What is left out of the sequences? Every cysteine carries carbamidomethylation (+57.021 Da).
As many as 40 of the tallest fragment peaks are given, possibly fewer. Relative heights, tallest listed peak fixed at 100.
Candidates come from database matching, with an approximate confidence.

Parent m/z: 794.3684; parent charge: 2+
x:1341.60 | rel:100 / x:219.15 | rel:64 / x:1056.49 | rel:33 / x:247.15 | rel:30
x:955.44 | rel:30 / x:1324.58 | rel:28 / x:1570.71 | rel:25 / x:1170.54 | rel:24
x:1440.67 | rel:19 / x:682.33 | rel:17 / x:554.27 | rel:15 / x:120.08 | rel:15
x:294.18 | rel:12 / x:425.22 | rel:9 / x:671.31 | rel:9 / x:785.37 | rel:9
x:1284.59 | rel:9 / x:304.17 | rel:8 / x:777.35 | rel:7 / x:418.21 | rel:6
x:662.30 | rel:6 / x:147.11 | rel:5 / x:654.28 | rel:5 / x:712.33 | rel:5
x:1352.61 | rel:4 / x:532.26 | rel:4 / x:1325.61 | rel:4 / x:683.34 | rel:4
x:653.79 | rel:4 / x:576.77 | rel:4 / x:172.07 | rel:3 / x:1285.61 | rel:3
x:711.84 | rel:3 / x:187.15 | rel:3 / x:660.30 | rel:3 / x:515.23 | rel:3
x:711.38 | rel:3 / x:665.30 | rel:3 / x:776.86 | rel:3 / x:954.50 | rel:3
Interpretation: FVGNNTCIQEMFK
Probability correct: 0.99
Monoisotopic mass: 1586.7221 Da
Backbone bonds with an ion: 11 of 12
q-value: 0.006
Peptide ends: one end was not made by the enzyme
Residues whose order the peaks leave open: C7-I8
Fragment ions:
* 120.08 = imm(F)
* 147.11 = y1+
* 172.07 = int(GN)
* 219.15 = a2+
* 247.15 = b2+
* 294.18 = y2+
* 304.17 = b3+
* 418.21 = b4+
* 425.22 = y3+
* 515.23 = b5-NH3+
* 532.26 = b5+
* 554.27 = y4+
* 576.77 = y9-H2O++
* 662.30 = y11-H2O++
* 665.30 = y5-NH3+
* 671.31 = y11++
* 682.33 = y5+
* 711.84 = y12-H2O++
* 712.33 = y12-NH3++
* 785.37 = precursor-H2O++
* 955.44 = y7+
* 1056.49 = y8+
* 1170.54 = y9+
* 1284.59 = y10+
* 1324.58 = y11-NH3+
* 1341.60 = y11+
* 1440.67 = y12+

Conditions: Organism(s): Diplonema papillatum. Sample details: strain: ATCC 50162; material: cells; medium: ocean salt medium with 1% horse serum and 0.04% yeast extract; time: late exponential phase. The peptides result from digestion with trypsin. Spectra from LTQ Orbitrap Elite. Fragment m/z values are singly charged equivalents where a charge could be assigned, and as recorded otherwise.